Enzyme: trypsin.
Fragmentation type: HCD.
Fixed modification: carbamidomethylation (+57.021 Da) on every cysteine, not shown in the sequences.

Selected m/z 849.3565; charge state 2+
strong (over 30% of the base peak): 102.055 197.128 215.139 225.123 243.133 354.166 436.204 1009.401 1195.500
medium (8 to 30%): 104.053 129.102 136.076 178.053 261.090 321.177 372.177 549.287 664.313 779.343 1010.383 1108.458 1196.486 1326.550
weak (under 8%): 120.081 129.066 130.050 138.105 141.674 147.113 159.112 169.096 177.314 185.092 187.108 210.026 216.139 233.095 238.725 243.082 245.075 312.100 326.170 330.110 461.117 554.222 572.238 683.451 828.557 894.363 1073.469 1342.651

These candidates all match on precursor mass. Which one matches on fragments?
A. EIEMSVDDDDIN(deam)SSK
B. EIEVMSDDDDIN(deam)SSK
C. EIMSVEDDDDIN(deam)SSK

A

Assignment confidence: high, 99%
Peak assignments: 215.139 a2 | 1009.401 y9 | 225.123 b2-H2O | 243.133 b2 | 354.166 b3-H2O | 102.055 a1 | 1195.500 y11 | 436.204 y4 | 372.177 b3 | 321.177 y3 | 1108.458 y10 | 549.287 y5 | 1326.550 y12 | 129.102 y1-H2O | 779.343 y7 | 104.053 immonium M | 664.313 y6 | 261.090 int. EM | 894.363 y8 | 461.117 int. DDDD | 147.113 y1 | 233.095 int. EM-CO | 159.112 int. SV-CO | 169.096 int. SV-H2O | 243.082 int. EM-H2O | 572.238 b5-H2O | 187.108 int. SV